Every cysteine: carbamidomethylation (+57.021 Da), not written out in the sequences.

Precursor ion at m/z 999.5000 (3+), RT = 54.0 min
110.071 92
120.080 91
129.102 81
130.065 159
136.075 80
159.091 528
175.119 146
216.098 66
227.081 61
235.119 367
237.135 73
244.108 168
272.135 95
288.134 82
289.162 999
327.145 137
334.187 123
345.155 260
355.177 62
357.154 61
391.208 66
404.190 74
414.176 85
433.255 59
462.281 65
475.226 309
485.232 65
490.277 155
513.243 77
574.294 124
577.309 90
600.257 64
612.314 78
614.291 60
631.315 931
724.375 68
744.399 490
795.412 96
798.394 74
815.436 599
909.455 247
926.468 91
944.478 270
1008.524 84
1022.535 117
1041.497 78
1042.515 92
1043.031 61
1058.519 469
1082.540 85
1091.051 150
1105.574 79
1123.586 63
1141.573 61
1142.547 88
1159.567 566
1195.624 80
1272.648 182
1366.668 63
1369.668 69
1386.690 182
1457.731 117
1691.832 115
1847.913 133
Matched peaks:
* 175.119 = y1
* 289.162 = y2
* 404.190 = y3
* 475.226 = y4
* 574.294 = y5
* 631.315 = y6
* 744.399 = y7
* 815.436 = y8
* 944.478 = y9
* 1058.519 = y10
* 1159.567 = y11
* 1272.648 = y12
* 1386.690 = y13
* 1457.731 = y14
* 1691.832 = y16
* 1847.913 = y18
* 1091.051 = y21++
* 244.108 = b2
* 345.155 = b3
* 272.135 = y2-NH3
* 614.291 = y6-NH3
* 926.468 = y9-H2O
* 1041.497 = y10-NH3
* 1142.547 = y11-NH3
* 1369.668 = y13-NH3
* 327.145 = b3-H2O
* 600.257 = b5-H2O
* 798.394 = b7-H2O
* 1082.540 = b20-H2O++
* 216.098 = TN internal
* 235.119 = PH internal
* 237.135 = HV internal
* 288.134 = TW internal
* 334.187 = VPH internal
* 391.208 = PHVG internal
* 433.255 = VVPH internal
* 490.277 = PHVGV internal
* 577.309 = PHVGVS internal
* 110.071 = Imm-H
* 120.080 = Imm-F
* 159.091 = Imm-W
Putative peptide: WGTWSVVPHVGVSFANLTNEAIGVADNR
Confidence: firm
Elemental formula: C135H202N38O40; Precursor error: -5.3 ppm; Intensity explained: 82%; Bond coverage: 19 of 27; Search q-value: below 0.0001; Precursor neutral mass: 2995.478 Da; Order taken from the database: W1-G2, W4-V7, P8-V10, G11-V12, S13-F14

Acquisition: The biological material was derived from Prevotella intermedia ATCC 25611 = DSM 20706. The sample: strain: ATCC 25611; medium: brain-heart infusion and tryptic soy broth with hemin, vitamin K and cysteine; time: 24 h growth. Enzymatic digestion was performed using trypsin. Instrument of acquisition: Orbitrap Fusion Lumos.